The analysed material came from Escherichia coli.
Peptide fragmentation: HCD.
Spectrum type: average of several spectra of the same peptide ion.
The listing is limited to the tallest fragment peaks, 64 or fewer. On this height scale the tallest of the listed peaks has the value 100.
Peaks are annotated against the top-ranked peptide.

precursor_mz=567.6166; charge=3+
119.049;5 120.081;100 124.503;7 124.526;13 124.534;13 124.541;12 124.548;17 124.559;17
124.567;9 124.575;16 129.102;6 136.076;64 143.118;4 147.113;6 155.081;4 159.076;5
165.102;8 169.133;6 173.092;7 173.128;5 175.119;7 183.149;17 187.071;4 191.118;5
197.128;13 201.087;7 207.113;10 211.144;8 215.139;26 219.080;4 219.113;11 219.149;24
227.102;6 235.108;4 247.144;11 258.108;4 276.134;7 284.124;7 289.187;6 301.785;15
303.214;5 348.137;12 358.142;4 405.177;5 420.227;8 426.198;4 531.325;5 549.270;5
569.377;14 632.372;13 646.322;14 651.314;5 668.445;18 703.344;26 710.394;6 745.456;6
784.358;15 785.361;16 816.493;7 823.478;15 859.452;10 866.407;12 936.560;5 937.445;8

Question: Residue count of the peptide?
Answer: The peptide has 16 residues.

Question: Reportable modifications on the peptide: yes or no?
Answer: None to report.

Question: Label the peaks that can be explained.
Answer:
immonium F: 120.08
immonium Y: 136.08
y7: 703.34
a2: 219.15
y6: 646.32
y8: 866.41
b2: 247.14
y4: 420.23
y9: 937.45
GPE internal: 284.12
y1: 147.11
y3: 289.19
y1-18: 129.10
b6: 651.31
y5: 549.27
FAEG internal: 405.18
AEG internal: 258.11
PEM internal: 358.14

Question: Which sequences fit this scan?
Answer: {"FVFAEGIAYGPEMAAK": "99%"}

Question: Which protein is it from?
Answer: FMN-dependent NADH:quinone oxidoreductase (azoR, P41407), residues 171 to 186.